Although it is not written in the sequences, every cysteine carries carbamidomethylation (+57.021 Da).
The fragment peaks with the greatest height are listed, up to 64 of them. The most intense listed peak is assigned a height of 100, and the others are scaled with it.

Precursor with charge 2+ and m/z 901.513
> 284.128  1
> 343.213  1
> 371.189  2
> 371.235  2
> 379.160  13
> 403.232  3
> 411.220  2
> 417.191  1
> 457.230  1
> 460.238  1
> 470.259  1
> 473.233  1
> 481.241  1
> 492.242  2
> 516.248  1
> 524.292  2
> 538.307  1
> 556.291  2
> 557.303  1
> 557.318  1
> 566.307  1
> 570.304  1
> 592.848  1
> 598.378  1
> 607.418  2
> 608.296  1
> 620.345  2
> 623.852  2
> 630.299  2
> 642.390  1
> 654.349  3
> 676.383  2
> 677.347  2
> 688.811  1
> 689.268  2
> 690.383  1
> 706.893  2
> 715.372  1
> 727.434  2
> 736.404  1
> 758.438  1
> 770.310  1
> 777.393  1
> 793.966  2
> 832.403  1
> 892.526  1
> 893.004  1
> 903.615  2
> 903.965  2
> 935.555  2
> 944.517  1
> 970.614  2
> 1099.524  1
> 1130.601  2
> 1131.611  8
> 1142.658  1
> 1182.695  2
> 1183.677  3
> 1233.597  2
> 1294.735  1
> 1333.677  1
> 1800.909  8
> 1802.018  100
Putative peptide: SQYIKPDLVNVVTLGR
Conf.: high
Monoisotopic mass: 1801.0098 Da
Cleavages seen: 6 of 15
Stretches of unproven order: S1-Q2, P6-D7, L8-V9, N10-R16
Ions assigned: {"parent": 1802.018, "b3": 379.160, "b4": 492.242, "b5": 620.345, "y14++": 793.966, "y11": 1182.695, "y9": 970.614, "parent-NH3++": 893.004, "y7": 758.438}

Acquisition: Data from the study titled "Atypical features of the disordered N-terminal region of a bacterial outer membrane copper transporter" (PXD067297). Sample: Caulobacter vibrioides NA1000. Conditions of this sample: strain: NA1000; medium: PYE. Enzyme used for proteolysis: trypsin. Source instrument: timsTOF Pro.